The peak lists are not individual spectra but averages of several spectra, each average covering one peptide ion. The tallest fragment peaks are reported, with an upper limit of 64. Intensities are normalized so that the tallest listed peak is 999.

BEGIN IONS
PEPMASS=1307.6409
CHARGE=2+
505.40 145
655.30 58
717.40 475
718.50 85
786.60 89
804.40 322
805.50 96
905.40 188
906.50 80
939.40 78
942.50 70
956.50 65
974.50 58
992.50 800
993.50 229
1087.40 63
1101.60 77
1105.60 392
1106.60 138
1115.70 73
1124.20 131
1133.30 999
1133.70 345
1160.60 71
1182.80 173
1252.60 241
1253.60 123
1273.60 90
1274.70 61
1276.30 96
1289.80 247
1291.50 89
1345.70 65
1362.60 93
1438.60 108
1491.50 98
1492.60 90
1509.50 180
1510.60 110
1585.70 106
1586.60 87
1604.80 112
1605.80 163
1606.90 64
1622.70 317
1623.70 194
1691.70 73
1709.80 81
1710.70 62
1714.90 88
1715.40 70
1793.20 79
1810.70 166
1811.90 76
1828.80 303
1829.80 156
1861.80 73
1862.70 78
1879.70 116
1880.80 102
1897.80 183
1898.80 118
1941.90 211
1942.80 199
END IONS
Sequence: SYVPLILNEM(ox)DAFLSTSPDFGPGK
Posterior probability: 99%
Modifications: oxidation on M10 | Elemental formula: C119H180N26O38S | Explained intensity: 78% | Protein's organism: Schizosaccharomyces pombe | Stretches of unproven order: S1-Y2, P4-I6, P18-D19, F20-K24
Fragment assignments: {"y5": 505.40, "b6-H2O": 655.30, "y7": 717.40, "y7 13C": 718.50, "b7": 786.60, "y8": 804.40, "y8 13C": 805.50, "y9": 905.40, "y9 13C": 906.50, "y10-H2O": 974.50, "y10": 992.50, "y10 13C": 993.50, "y11-H2O": 1087.40, "y11": 1105.60, "y11 13C": 1106.60, "y21-H2O(2+)": 1124.20, "y21(2+)": 1133.30, "y22(2+)": 1182.80, "y12": 1252.60, "y12 13C": 1253.60, "b11-H2O": 1273.60, "b11": 1291.50, "b12-NH3": 1345.70, "b12": 1362.60, "y14": 1438.60, "y15": 1585.70, "y15 13C": 1586.60, "b14-H2O": 1604.80, "b14-NH3": 1605.80, "b14-NH3 13C": 1606.90, "b14": 1622.70, "b14 13C": 1623.70, "b15-H2O": 1691.70, "b15": 1709.80, "b15 13C": 1710.70, "y16": 1714.90, "y17-H2O or b16": 1810.70, "y17": 1828.80, "y17 13C": 1829.80, "b17": 1897.80, "b17 13C": 1898.80, "y18": 1941.90, "y18 13C": 1942.80}

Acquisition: The biological material was derived from Schizosaccharomyces pombe. Fragmentation: CID. Fragment m/z values are accurate only to about 0.5.